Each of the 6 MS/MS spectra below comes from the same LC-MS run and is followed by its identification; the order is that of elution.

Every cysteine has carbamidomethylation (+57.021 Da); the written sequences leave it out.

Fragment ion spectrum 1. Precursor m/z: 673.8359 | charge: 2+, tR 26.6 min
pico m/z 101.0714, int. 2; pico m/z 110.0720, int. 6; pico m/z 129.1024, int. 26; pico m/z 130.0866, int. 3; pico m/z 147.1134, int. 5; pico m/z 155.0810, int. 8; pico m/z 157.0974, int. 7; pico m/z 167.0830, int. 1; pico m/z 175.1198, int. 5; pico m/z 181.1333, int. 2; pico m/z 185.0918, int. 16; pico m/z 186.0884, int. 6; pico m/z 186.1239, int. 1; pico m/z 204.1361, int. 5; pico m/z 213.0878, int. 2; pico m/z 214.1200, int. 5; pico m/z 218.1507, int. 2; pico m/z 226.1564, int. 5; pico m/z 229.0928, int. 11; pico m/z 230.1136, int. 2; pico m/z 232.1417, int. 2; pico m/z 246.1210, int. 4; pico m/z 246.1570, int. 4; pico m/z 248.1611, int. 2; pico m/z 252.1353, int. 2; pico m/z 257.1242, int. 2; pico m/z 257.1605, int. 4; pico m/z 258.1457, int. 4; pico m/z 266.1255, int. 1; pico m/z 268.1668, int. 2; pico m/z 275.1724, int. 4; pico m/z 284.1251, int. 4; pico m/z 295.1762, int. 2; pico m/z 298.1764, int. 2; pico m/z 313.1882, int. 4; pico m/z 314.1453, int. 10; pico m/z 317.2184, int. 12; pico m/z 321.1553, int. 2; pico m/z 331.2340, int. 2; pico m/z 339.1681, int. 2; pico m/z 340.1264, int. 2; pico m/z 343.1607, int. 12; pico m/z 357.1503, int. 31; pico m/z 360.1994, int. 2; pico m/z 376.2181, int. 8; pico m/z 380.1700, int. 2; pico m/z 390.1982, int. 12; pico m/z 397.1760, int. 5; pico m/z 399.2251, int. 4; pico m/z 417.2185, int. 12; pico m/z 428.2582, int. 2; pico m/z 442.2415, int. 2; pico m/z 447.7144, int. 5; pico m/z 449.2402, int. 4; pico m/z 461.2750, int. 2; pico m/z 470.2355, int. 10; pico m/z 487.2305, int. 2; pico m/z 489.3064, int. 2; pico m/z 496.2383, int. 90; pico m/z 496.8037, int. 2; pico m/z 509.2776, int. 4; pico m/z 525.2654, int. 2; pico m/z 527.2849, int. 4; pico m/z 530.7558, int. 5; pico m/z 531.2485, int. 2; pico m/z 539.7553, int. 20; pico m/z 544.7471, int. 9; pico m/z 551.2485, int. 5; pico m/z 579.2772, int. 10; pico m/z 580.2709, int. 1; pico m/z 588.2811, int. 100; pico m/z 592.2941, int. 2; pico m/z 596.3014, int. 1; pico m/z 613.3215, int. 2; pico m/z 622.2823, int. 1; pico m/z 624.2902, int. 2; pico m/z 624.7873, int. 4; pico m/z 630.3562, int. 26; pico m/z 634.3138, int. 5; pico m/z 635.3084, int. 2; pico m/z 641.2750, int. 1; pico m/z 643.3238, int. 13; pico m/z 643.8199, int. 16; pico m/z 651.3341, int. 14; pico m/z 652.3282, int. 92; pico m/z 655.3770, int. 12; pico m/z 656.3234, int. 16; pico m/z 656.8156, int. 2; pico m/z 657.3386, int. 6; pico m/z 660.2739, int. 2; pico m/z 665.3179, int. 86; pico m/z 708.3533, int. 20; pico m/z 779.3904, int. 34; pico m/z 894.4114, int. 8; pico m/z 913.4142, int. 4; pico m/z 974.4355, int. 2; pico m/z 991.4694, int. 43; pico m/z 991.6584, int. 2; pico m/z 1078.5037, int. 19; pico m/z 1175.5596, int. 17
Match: (+43.01)-KPSPDAGPHGQGR
Reliability: 99%
Precursor error: +6.3 ppm
Matched peaks: 175.1198 -> y1 | 232.1417 -> y2 | 360.1994 -> y3 | 417.2185 -> y4 | 651.3341 -> y6 | 708.3533 -> y7 | 779.3904 -> y8 | 390.1982 -> y8++ | 894.4114 -> y9 | 447.7144 -> y9++ | 991.4694 -> y10 | 496.2383 -> y10++ | 1078.5037 -> y11 | 539.7553 -> y11++ | 1175.5596 -> y12 | 588.2811 -> y12++ | 634.3138 -> y6-NH3 | 974.4355 -> y10-NH3 | 487.2305 -> y10-H2O++ | 530.7558 -> y11-H2O++ | 531.2485 -> y11-NH3++ | 579.2772 -> y12-H2O++ | 252.1353 -> b2-NH3 | 339.1681 -> b3-NH3 | 551.2485 -> b5-NH3 | 622.2823 -> b6-NH3 | 913.4142 -> b9-NH3 | 665.3179 -> precursor-NH3++ | 155.0810 -> int GP | 157.0974 -> int PS-CO | 167.0830 -> int PS-H2O | 185.0918 -> int PS | 186.0884 -> int GQ | 213.0878 -> int PD | 284.1251 -> int PDA | 380.1700 -> int HGQG | 101.0714 -> imm. Q | 110.0720 -> imm. H

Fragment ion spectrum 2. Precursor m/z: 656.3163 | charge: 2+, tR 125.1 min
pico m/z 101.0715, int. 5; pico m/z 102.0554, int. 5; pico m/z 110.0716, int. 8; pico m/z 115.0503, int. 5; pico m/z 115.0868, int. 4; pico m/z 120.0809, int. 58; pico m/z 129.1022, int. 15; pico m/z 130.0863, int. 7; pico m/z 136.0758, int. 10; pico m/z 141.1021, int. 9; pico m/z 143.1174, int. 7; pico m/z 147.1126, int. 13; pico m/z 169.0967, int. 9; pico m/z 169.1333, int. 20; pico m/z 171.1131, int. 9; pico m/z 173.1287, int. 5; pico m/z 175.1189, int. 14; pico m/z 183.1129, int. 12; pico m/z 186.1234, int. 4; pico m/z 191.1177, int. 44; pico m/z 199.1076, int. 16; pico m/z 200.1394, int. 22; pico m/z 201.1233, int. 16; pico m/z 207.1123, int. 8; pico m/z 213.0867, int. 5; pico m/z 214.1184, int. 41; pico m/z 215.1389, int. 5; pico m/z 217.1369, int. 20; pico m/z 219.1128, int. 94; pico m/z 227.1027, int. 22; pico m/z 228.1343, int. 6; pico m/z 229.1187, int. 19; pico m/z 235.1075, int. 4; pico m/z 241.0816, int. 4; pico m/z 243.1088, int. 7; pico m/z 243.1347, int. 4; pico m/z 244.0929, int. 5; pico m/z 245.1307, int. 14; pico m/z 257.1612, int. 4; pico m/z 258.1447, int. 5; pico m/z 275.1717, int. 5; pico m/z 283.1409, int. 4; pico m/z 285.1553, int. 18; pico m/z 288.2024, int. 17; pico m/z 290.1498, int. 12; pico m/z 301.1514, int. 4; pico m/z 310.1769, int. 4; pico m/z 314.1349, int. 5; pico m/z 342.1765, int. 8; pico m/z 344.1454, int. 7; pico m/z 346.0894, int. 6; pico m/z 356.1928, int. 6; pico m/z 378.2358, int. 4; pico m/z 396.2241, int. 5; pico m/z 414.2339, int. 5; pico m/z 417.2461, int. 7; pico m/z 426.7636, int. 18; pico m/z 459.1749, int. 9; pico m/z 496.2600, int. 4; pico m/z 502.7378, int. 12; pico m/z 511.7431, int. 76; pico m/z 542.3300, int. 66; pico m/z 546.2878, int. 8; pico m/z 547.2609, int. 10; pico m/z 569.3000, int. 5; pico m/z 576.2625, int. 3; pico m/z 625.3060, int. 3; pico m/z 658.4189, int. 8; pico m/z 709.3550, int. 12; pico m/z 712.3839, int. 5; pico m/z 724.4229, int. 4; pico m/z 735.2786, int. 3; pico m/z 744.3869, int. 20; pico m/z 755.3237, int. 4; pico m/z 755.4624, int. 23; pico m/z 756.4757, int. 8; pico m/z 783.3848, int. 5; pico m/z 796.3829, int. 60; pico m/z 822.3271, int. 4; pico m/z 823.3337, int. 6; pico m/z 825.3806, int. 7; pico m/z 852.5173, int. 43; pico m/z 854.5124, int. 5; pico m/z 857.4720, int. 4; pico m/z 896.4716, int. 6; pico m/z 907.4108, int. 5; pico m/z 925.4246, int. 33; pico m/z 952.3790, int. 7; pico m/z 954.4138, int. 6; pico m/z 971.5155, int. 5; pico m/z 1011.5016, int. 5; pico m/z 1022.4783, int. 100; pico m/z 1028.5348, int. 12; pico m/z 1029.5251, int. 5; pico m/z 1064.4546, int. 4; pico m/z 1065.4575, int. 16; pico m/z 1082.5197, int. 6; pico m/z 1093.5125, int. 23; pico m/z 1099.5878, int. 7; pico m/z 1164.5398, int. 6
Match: FAAPESYEELR
Reliability: 99%
Precursor error: +2.9 ppm
Matched peaks: 175.1189 -> y1 | 288.2024 -> y2 | 417.2461 -> y3 | 546.2878 -> y4 | 709.3550 -> y5 | 796.3829 -> y6 | 925.4246 -> y7 | 1022.4783 -> y8 | 511.7431 -> y8++ | 1093.5125 -> y9 | 547.2609 -> y9++ | 219.1128 -> b2 | 290.1498 -> b3 | 907.4108 -> y7-H2O | 502.7378 -> y8-H2O++ | 191.1177 -> a2 | 141.1021 -> int AP-CO | 169.0967 -> int AP | 199.1076 -> int PE-CO | 215.1389 -> int EL-CO | 227.1027 -> int PE | 243.1347 -> int EL | 314.1349 -> int PES | 735.2786 -> int PESYEE | 102.0554 -> imm. E | 120.0809 -> imm. F | 136.0758 -> imm. Y

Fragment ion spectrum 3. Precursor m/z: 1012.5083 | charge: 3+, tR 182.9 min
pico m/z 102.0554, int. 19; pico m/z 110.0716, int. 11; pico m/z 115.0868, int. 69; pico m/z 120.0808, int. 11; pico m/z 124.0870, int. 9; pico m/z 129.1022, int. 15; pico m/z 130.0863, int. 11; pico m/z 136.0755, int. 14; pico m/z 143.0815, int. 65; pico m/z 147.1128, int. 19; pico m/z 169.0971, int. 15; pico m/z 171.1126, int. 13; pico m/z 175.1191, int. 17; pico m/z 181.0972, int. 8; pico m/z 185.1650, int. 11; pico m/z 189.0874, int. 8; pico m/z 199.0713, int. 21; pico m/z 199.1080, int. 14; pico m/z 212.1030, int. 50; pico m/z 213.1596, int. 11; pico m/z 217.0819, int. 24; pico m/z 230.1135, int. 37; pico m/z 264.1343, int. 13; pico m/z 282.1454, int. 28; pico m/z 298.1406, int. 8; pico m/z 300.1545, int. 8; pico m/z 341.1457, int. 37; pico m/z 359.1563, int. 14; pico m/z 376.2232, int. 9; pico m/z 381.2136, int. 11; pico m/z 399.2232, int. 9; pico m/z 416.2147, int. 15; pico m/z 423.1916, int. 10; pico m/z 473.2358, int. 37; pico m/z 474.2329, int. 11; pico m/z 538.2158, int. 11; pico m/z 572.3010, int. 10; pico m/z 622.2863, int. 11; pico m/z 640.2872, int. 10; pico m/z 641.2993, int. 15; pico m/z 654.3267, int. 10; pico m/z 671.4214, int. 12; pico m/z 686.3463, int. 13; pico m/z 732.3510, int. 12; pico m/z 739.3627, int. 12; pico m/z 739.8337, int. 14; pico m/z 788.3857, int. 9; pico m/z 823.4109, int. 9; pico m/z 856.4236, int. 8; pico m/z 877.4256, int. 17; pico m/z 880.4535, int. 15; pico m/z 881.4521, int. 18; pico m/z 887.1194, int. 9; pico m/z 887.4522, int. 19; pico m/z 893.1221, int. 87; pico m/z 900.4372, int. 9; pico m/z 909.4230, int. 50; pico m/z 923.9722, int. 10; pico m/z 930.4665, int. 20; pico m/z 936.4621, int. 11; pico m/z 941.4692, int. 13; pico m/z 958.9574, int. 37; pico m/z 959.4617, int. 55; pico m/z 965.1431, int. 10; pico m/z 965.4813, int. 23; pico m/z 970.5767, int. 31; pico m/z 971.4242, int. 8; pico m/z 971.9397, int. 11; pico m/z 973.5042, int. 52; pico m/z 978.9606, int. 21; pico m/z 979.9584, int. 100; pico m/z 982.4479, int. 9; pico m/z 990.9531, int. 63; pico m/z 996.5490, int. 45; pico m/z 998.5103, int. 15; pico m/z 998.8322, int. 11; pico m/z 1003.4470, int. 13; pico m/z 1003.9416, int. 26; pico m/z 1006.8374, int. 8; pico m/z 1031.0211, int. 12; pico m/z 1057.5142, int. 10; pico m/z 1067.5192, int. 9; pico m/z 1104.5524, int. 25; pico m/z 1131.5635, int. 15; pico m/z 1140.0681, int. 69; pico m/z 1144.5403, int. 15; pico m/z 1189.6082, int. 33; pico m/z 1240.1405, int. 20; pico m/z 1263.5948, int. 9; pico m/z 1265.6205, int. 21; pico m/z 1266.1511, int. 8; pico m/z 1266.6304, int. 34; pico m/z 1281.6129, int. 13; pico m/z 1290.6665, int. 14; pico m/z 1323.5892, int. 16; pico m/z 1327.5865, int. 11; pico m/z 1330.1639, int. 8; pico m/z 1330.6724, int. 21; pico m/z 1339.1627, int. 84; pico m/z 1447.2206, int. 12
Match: (+43.01)-VSEPTTVAFDVRPGGVVHSFSHNVGPGDK
Reliability: 99%
Precursor error: +4.4 ppm
Matched peaks: 147.1128 -> y1 | 416.2147 -> y4 | 473.2358 -> y5 | 572.3010 -> y6 | 686.3463 -> y7 | 823.4109 -> y8 | 1057.5142 -> y10 | 1144.5403 -> y11 | 1281.6129 -> y12 | 641.2993 -> y12++ | 923.9722 -> y18++ | 973.5042 -> y19++ | 1031.0211 -> y20++ | 1104.5524 -> y21++ | 1140.0681 -> y22++ | 1189.6082 -> y23++ | 1240.1405 -> y24++ | 1290.6665 -> y25++ | 1339.1627 -> y26++ | 893.1221 -> y26+++ | 1447.2206 -> y28++ | 965.1431 -> y28+++ | 143.0815 -> b1 | 230.1135 -> b2 | 359.1563 -> b3 | 129.1022 -> y1-H2O | 130.0863 -> y1-NH3 | 1263.5948 -> y12-H2O | 788.3857 -> y16-H2O++ | 1131.5635 -> y22-NH3++ | 1330.1639 -> y26-H2O++ | 1330.6724 -> y26-NH3++ | 212.1030 -> b2-H2O | 341.1457 -> b3-H2O | 640.2872 -> b6-H2O | 739.3627 -> b7-H2O | 115.0868 -> a1 | 1006.8374 -> precursor-NH3+++ | 171.1126 -> int VA | 181.0972 -> int PT-H2O | 189.0874 -> int SE-CO | 199.0713 -> int SE-H2O | 199.1080 -> int PT | 217.0819 -> int SE | 282.1454 -> int PTT-H2O | 300.1545 -> int PTT | 399.2232 -> int PTTV | 102.0554 -> imm. E | 110.0716 -> imm. H | 120.0808 -> imm. F | 965.4813 -> y28+++ iso1

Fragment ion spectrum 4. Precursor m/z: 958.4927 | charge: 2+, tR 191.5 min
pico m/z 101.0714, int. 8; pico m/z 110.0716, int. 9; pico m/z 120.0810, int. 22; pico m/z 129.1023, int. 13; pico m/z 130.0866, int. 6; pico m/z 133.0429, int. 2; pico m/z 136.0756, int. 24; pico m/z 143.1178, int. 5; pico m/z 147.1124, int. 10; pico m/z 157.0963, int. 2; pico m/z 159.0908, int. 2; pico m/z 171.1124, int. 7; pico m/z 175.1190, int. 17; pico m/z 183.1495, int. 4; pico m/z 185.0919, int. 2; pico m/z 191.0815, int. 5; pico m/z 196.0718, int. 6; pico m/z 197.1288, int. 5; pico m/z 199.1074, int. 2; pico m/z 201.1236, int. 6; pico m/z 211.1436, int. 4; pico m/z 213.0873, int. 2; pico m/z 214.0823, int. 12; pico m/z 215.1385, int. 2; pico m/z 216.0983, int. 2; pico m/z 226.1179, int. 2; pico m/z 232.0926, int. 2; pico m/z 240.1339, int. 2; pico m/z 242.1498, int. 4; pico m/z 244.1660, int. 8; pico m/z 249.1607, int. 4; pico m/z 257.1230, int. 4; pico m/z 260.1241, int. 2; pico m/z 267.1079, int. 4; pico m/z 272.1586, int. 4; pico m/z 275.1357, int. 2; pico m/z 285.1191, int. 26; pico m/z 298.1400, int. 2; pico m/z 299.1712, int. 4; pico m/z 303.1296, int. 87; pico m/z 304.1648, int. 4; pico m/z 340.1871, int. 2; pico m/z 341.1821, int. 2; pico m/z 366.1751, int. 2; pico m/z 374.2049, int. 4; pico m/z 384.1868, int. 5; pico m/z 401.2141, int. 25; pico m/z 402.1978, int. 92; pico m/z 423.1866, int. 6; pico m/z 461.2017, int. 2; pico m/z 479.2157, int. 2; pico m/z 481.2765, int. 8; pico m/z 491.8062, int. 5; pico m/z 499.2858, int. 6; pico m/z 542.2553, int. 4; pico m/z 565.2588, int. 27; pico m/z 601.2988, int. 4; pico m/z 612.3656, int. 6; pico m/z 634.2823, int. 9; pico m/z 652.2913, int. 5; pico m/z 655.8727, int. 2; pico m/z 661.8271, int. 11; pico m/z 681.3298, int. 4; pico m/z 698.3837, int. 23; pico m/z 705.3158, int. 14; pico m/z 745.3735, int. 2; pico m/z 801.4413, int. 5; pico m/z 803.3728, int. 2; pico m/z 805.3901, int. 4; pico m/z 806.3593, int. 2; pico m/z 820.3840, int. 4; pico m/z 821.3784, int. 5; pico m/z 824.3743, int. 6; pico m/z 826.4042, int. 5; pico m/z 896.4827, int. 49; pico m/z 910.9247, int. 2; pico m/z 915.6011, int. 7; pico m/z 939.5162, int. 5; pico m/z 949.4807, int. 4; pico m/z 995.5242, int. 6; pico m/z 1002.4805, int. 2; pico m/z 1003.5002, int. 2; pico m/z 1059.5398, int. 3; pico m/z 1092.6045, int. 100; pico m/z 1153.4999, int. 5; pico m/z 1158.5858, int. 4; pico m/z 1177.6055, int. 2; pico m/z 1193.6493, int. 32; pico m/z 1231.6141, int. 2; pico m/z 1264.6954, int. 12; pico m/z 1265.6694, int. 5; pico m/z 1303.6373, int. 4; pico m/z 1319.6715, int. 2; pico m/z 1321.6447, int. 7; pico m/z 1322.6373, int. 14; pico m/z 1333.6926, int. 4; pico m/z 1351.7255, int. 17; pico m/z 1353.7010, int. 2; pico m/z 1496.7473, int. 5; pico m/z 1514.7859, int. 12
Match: (+43.01)-STAVYSATPVPTPSLPER
Reliability: 99%
Precursor error: +1.1 ppm
Matched peaks: 175.1190 -> y1 | 304.1648 -> y2 | 401.2141 -> y3 | 698.3837 -> y6 | 896.4827 -> y8 | 1092.6045 -> y10 | 1193.6493 -> y11 | 1264.6954 -> y12 | 1351.7255 -> y13 | 1514.7859 -> y14 | 232.0926 -> b2 | 303.1296 -> b3 | 402.1978 -> b4 | 565.2588 -> b5 | 652.2913 -> b6 | 824.3743 -> b8 | 214.0823 -> b2-H2O | 285.1191 -> b3-H2O | 384.1868 -> b4-H2O | 634.2823 -> b6-H2O | 705.3158 -> b7-H2O | 806.3593 -> b8-H2O | 1002.4805 -> b10-H2O | 275.1357 -> a3 | 374.2049 -> a4 | 949.4807 -> precursor-H2O++ | 143.1178 -> int AV-CO | 157.0963 -> int PS-CO | 171.1124 -> int AV | 183.1495 -> int LP-CO | 185.0919 -> int PS | 197.1288 -> int PV | 199.1074 -> int TP | 201.1236 -> int SL | 211.1436 -> int LP | 260.1241 -> int SAT | 272.1586 -> int TAV | 340.1871 -> int LPE | 423.1866 -> int YSAT | 136.0756 -> imm. Y

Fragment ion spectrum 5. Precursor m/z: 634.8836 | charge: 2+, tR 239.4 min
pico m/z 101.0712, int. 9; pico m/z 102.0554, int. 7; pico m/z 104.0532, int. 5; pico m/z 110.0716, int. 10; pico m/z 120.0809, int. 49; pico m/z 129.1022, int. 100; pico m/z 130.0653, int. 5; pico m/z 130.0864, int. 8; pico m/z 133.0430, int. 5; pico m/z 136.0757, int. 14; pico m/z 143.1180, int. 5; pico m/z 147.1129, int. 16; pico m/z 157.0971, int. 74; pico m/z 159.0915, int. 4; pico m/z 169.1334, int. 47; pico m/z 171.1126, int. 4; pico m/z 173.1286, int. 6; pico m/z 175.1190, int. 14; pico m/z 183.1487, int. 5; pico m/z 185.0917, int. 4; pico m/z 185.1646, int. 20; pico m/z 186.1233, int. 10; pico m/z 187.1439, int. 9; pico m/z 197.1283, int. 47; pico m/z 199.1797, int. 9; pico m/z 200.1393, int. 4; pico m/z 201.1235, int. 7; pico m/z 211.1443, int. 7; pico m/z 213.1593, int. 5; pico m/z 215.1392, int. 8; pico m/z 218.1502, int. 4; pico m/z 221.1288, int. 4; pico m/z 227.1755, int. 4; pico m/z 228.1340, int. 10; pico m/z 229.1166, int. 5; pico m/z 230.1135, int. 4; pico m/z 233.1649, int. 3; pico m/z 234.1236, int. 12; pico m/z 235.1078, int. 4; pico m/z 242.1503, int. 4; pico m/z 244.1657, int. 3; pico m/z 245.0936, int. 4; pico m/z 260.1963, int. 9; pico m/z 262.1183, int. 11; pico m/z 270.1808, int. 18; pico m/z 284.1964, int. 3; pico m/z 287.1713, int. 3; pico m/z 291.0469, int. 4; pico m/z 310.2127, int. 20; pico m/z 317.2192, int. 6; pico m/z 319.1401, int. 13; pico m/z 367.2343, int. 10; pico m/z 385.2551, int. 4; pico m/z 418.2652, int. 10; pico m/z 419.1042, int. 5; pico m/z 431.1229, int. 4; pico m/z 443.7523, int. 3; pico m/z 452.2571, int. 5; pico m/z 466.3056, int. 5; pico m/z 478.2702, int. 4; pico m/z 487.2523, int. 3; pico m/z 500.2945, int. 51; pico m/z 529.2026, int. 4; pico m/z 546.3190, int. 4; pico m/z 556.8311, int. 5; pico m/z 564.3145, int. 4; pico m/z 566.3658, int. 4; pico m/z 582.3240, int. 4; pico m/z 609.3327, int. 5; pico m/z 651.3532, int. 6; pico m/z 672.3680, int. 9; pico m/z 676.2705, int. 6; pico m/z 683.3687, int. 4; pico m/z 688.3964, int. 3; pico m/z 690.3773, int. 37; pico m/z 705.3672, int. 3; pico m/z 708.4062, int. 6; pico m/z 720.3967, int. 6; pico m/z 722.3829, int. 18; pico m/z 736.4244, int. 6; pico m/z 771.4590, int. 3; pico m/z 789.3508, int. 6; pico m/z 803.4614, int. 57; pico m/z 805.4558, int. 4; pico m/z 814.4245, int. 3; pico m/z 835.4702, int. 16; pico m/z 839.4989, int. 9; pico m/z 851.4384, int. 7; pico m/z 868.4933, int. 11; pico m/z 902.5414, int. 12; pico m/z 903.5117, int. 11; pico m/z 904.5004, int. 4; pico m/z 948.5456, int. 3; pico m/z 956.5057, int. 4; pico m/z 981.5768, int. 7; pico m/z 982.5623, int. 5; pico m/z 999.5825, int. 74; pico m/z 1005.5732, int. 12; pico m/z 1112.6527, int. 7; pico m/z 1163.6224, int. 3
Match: (+43.01)-ILPVLGSQTGKI
Reliability: 99%
Precursor error: +2.1 ppm
Matched peaks: 260.1963 -> y2 | 317.2192 -> y3 | 418.2652 -> y4 | 546.3190 -> y5 | 690.3773 -> y7 | 803.4614 -> y8 | 999.5825 -> y10 | 500.2945 -> y10++ | 556.8311 -> y11++ | 157.0971 -> b1 | 270.1808 -> b2 | 367.2343 -> b3 | 466.3056 -> b4 | 672.3680 -> y7-H2O | 981.5768 -> y10-H2O | 982.5623 -> y10-NH3 | 129.1022 -> a1 | 143.1180 -> int LG-CO | 169.1334 -> int PV-CO | 171.1126 -> int LG | 183.1487 -> int LP-CO | 185.1646 -> int VL-CO | 186.1233 -> int GK | 197.1283 -> int PV | 211.1443 -> int LP | 213.1593 -> int VL | 230.1135 -> int QT | 287.1713 -> int TGK | 310.2127 -> int LPV | 582.3240 -> int PVLGSQ | 101.0712 -> imm. Q

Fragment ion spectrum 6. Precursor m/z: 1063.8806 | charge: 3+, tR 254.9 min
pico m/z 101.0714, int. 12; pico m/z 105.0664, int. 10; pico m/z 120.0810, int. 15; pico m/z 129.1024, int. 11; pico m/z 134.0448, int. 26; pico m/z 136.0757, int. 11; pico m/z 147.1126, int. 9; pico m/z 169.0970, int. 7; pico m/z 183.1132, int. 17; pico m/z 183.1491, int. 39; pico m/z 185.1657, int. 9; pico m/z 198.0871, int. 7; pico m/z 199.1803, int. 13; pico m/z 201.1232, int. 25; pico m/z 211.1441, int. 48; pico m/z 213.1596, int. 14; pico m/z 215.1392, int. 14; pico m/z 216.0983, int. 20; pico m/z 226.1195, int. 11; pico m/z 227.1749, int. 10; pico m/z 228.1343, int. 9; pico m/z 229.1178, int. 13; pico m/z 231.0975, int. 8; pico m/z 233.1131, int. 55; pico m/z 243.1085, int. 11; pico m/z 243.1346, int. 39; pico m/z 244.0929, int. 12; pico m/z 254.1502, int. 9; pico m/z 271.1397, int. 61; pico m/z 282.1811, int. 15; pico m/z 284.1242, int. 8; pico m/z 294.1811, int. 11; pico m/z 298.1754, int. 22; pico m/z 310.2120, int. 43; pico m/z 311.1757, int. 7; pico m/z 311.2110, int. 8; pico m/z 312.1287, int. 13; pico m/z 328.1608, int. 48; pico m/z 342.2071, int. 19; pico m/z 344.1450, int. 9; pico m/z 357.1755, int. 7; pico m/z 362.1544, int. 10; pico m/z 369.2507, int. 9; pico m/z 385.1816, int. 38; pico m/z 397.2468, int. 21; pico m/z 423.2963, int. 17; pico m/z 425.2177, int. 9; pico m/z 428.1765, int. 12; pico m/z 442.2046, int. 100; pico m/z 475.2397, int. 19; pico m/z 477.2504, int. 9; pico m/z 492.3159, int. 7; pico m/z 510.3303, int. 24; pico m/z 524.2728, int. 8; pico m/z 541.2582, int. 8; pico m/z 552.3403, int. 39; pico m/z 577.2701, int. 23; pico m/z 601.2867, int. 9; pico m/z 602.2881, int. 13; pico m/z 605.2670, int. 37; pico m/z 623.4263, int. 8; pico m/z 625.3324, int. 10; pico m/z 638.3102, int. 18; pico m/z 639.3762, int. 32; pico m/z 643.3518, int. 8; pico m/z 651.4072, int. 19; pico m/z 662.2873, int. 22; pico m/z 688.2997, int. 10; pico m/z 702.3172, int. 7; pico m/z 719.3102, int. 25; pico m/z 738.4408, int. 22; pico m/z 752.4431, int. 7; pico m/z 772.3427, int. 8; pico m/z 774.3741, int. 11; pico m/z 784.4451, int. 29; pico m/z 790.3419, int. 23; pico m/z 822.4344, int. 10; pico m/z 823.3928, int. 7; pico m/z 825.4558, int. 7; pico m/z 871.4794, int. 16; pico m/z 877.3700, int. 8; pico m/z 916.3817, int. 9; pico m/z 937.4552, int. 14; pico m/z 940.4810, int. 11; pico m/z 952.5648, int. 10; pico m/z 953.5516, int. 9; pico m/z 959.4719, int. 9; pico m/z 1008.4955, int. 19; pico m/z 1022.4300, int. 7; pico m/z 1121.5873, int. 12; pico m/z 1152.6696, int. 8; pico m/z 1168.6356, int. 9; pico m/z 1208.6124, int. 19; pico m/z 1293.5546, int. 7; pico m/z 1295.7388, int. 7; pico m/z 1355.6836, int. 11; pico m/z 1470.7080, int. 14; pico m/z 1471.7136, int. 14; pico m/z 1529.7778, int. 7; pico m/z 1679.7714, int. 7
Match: (+43.01)-GGLGGGYGGASGMGGITAVTVNQSLLSPLVLEVD
Reliability: 90%
Precursor error: +5.5 ppm
Matched peaks: 134.0448 -> y1 | 233.1131 -> y2 | 362.1544 -> y3 | 475.2397 -> y4 | 784.4451 -> y7 | 871.4794 -> y8 | 271.1397 -> b3 | 328.1608 -> b4 | 385.1816 -> b5 | 442.2046 -> b6 | 605.2670 -> b7 | 662.2873 -> b8 | 719.3102 -> b9 | 790.3419 -> b10 | 877.3700 -> b11 | 344.1450 -> y3-H2O | 772.3427 -> b10-H2O | 916.3817 -> b12-H2O | 577.2701 -> a7 | 198.0871 -> int GAS-H2O | 216.0983 -> int GAS | 228.1343 -> int GLG | 298.1754 -> int LSP | 310.2120 -> int PLV | 397.2468 -> int SPLV | 423.2963 -> int PLVL | 552.3403 -> int PLVLE | 651.4072 -> int PLVLEV | 101.0714 -> imm. Q | 136.0757 -> imm. Y

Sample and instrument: Species sampled: Homo sapiens. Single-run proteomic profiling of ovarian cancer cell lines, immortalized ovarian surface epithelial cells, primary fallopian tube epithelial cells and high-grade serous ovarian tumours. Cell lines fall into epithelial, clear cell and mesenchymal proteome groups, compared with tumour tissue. Conditions of this sample: material: cell line; strain: KURAMOCHI. Fragmentation mode: HCD.